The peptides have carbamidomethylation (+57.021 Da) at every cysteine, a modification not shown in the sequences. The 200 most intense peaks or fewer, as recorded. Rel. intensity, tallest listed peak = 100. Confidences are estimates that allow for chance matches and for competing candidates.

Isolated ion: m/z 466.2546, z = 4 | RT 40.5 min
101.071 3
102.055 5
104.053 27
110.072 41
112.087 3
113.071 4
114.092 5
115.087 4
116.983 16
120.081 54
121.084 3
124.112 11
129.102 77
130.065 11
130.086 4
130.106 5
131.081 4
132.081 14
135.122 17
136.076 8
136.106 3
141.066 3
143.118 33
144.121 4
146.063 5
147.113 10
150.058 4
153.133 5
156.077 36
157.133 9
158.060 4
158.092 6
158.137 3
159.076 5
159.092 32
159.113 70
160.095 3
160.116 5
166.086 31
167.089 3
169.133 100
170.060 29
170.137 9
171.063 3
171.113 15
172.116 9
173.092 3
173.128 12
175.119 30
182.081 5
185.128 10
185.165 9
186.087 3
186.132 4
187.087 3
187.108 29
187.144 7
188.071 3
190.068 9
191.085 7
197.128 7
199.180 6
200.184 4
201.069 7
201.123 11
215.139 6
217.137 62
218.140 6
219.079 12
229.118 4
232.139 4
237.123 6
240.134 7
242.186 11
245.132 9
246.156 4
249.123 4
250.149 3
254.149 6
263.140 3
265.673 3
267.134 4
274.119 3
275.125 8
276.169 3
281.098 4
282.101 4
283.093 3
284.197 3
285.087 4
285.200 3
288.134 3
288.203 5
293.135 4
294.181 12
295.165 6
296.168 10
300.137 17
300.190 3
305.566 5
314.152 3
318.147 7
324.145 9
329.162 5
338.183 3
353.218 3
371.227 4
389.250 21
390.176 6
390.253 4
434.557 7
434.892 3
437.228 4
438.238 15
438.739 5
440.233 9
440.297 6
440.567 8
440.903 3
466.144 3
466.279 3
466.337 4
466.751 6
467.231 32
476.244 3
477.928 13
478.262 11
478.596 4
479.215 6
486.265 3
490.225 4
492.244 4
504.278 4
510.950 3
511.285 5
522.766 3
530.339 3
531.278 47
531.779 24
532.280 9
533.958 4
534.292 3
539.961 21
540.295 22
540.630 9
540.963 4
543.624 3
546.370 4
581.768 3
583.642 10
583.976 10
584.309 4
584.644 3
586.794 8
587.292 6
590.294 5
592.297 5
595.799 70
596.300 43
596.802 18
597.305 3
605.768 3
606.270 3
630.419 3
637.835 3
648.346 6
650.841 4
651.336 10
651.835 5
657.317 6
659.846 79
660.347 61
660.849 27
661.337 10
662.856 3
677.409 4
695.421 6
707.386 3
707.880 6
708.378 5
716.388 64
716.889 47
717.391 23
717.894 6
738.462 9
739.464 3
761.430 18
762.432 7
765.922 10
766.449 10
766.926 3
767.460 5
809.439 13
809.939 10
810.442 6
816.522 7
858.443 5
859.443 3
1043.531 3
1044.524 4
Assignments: 175.119 y1 +R | 288.203 y2 +L | 389.250 y3 +T | 504.278 y4 +D | 438.238 y8++ | 531.278 y9++ +W | 595.799 y10++ +E | 659.846 y11++ +K | 440.233 y11+++ | 716.388 y12++ +I | 477.928 y12+++ | 765.922 y13++ +V | 510.950 y13+++ | 809.439 y14++ +S | 539.961 y14+++ | 583.642 y15+++ +M | 245.132 b2 +IM | 158.092 y1-NH3 | 486.265 y4-H2O | 858.443 y8-NH3 | 1043.531 y9-H2O | 1044.524 y9-NH3 | 522.766 y9-NH3++ | 586.794 y10-H2O++ | 650.841 y11-H2O++ | 651.336 y11-NH3++ | 707.386 y12-H2O++ | 707.880 y12-NH3++ | 314.152 b3-H2O | 217.137 a2 | 300.137 int. MSV-H2O | 300.190 int. SVI | 318.147 int. MSV | 353.218 int. IKE-H2O | 371.227 int. IKE | 102.055 imm. E | 104.053 imm. M | 112.087 imm. R-NH3 | 159.092 imm. W | 160.095 imm. W iso1 | 218.140 a2 iso1 | 390.253 y3 iso1 | 438.739 y8++ iso1 | 440.567 y11+++ iso1 | 440.903 y11+++ iso2 | 478.262 y12+++ iso1 | 478.596 y12+++ iso2 | 511.285 y13+++ iso1 | 531.779 y9++ iso1 | 532.280 y9++ iso2 | 540.295 y14+++ iso1 | 540.630 y14+++ iso2 | 540.963 y14+++ iso3 | 583.976 y15+++ iso1 | 584.309 y15+++ iso2 | 584.644 y15+++ iso3 | 587.292 y10-H2O++ iso1 | 596.300 y10++ iso1 | 596.802 y10++ iso2 | 597.305 y10++ iso3 | 651.835 y11-NH3++ iso1 | 660.347 y11++ iso1 | 660.849 y11++ iso2 | 708.378 y12-NH3++ iso1 | 716.889 y12++ iso1 | 717.391 y12++ iso2 | 717.894 y12++ iso3 | 809.939 y14++ iso1 | 810.442 y14++ iso2 | 859.443 y8-NH3 iso1
Best hit: IMSVIKEWGTGRDTLR
Confidence in the match: 99%
Runners-up: none
Calculated monoisotopic mass: 1860.9880 Da | Explained intensity: 46% | Cleavages seen: 12 of 15 | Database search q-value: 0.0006 | Protein match: Sarcoplasmic/endoplasmic reticulum calcium ATPase 1 (Atp2a1, Q8R429) | Residues: 545-560 | Organism: Mus musculus | Neutral mass: 1860.989 Da

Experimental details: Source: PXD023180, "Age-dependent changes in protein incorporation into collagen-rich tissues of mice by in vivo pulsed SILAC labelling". The sample analysed here came from Mus musculus. Bone/cartilage: DTT/IAA, 4 M GuHCl, trypsin; plasma and cryomilled skin: urea/SDS extraction, methanol/chloroform precipitation, trypsin; C18 SPE. Nano-LC (50 cm EASY-Spray, 60 min gradient) on Orbitrap Fusion Lumos or Q Exactive HF. Sample conditions: treatment: pulsed SILAC heavy lysine diet. Proteins were proteolysed with trypsin. Fragmented using HCD.